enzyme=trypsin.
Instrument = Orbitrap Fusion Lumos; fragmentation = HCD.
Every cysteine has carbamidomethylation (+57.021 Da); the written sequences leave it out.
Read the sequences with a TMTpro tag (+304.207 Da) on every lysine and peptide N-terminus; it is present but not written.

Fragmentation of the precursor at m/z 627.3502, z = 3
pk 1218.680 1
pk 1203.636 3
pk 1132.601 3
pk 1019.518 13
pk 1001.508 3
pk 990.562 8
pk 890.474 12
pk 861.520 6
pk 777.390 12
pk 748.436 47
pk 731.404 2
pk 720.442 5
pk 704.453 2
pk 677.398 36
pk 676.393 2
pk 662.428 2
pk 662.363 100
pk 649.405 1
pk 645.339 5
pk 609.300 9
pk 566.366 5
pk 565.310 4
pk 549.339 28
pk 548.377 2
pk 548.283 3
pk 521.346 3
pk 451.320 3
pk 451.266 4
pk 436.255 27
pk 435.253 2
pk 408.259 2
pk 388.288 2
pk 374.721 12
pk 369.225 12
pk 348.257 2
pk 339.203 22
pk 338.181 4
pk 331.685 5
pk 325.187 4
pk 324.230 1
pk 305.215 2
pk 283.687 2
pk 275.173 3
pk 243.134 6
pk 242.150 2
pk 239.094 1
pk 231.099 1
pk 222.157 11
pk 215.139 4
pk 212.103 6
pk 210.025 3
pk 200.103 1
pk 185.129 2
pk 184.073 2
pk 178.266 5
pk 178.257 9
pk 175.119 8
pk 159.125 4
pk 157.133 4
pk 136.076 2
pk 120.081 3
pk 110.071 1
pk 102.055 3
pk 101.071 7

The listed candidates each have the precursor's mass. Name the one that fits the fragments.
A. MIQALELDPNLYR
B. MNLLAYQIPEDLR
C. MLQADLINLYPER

MIQALELDPNLYR, choice A. How many b and y ions match? 18 for A, 2 for B and 7 for C.

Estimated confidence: firm
Fragment matches:
101.07: Imm-Q
102.06: Imm-E
136.08: Imm-Y
157.13: int. AL-CO
175.12: y1
185.13: int. AL
200.10: int. QA
212.10: int. PN
215.14: int. LE-CO
242.15: int. IQ
243.13: int. LE
305.22: tag ion
325.19: int. PNL
331.69: y5++
338.18: y2
408.26: a1
436.26: b1
451.27: y3
521.35: a2
548.28: y4-NH3
549.34: b2
565.31: y4
645.34: y5-NH3
649.41: a3
662.36: y5
677.40: b3
720.44: a4
731.40: b4-NH3
748.44: b4
777.39: y6
861.52: b5
890.47: y7
990.56: b6
1001.51: y8-H2O
1019.52: y8
1132.60: y9
1203.64: y10
1218.68: b8